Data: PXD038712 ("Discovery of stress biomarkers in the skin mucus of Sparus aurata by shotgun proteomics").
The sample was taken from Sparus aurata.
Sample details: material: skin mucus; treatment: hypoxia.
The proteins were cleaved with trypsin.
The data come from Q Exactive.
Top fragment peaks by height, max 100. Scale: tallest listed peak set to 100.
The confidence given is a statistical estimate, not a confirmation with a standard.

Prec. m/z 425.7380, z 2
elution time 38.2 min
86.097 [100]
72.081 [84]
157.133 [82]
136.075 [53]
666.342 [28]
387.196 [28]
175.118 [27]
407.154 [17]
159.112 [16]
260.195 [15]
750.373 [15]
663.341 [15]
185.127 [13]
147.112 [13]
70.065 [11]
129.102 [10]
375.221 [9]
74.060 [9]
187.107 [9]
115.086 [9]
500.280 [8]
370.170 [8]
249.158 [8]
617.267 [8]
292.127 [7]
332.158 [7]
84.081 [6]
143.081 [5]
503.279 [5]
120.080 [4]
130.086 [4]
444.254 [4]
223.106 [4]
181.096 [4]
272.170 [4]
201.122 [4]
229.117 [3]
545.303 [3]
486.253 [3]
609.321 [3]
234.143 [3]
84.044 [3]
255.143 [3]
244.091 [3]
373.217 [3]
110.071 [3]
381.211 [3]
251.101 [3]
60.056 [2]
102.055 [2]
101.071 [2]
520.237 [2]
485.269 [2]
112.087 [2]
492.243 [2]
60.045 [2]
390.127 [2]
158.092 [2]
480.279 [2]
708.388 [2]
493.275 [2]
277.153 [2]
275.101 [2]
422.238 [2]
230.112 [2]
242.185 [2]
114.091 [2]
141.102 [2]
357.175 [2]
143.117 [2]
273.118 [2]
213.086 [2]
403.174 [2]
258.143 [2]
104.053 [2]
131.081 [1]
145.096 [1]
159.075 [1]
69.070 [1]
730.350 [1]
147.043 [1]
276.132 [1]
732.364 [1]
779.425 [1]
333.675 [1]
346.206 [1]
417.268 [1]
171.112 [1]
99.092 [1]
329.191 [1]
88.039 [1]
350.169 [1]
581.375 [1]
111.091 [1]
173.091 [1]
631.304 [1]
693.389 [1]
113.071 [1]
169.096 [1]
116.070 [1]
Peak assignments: 147.112 -> y1; 234.143 -> y2; 381.211 -> y3; 480.279 -> y4; 609.321 -> y5; 708.388 -> y6; 779.425 -> y7; 143.081 -> b2; 129.102 -> y1-H2O; 130.086 -> y1-NH3; 115.086 -> a2; 60.045 -> imm(S); 72.081 -> imm(V); 84.044 -> imm(E-H2O); 84.081 -> imm(K-NH3); 102.055 -> imm(E); 120.080 -> imm(F)
Proposed peptides:
1. AAVEVFSK | very strong, 98%
Modified residues: none
Precursor error: +2.1 ppm
Intensity explained: 20%
Backbone bonds with an ion: 7 of 7
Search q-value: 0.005